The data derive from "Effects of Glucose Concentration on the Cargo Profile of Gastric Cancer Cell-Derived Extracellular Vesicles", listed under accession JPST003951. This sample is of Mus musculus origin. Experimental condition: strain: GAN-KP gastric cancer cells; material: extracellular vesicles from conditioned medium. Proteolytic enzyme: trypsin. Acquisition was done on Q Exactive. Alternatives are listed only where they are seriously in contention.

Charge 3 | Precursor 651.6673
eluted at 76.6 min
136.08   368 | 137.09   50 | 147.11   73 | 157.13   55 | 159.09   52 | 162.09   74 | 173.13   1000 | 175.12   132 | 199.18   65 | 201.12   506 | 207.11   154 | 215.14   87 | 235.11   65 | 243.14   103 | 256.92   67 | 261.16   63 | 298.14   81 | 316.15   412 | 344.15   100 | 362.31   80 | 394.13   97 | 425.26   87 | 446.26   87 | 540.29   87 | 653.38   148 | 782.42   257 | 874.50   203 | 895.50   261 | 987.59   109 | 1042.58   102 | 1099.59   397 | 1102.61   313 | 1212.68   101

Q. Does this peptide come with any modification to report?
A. Negative.

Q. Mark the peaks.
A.
y(1) +R: 175.12
y(3) +LH: 425.26
y(4) +D: 540.29
y(5) +L: 653.38
y(6) +E: 782.42
y(7) +L: 895.50
y(8) +F: 1042.58
y(9) +G: 1099.59
y(10) +L: 1212.68
b(2) +FS: 235.11
a(2): 207.11
int. SLD-H2O: 298.14
int. SLD: 316.15
int. LDD: 344.15
int. DDY: 394.13
Imm-Y: 136.08

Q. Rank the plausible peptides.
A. FSLDDYLGFLELDLHR [confident, 99%]

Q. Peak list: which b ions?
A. b2.

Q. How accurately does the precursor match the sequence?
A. The theoretical m/z is 651.6633, which gives an error of +6.2 ppm.